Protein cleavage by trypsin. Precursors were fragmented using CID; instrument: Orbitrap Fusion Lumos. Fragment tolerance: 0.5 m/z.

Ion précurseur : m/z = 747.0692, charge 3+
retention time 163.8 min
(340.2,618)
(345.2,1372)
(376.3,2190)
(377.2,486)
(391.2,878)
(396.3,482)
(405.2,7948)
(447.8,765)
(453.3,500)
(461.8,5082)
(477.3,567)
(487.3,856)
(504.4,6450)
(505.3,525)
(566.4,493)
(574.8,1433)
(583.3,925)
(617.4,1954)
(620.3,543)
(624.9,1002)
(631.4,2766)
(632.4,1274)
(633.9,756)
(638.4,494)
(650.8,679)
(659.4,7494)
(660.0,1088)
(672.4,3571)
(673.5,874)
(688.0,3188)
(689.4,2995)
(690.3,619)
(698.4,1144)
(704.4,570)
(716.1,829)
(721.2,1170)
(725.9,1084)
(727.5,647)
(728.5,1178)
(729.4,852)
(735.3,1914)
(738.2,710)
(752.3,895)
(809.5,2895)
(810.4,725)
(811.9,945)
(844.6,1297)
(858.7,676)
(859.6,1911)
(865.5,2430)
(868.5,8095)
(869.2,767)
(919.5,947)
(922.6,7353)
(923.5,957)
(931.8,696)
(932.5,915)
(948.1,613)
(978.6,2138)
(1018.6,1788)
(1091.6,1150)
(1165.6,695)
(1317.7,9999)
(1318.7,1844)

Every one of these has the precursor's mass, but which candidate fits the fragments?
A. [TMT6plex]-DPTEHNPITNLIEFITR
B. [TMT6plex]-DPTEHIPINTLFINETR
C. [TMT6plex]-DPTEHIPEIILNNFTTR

C ([TMT6plex]-DPTEHIPEIILNNFTTR).

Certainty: high
Assigned peaks:
638.4: y5
752.3: y6
865.5: y7
978.6: y8
1091.6: y9
1317.7: y11
659.4: y11²⁺
716.1: y12²⁺
948.1: y16²⁺
345.2: b1
672.4: b4
809.5: b5
405.2: b5²⁺
922.6: b6
461.8: b6²⁺
574.8: b8²⁺
631.4: b9²⁺
688.0: b10²⁺
858.7: b13²⁺
620.3: y5-H2O
673.5: b4 13C
810.4: b5 13C
923.5: b6 13C
1318.7: y11 13C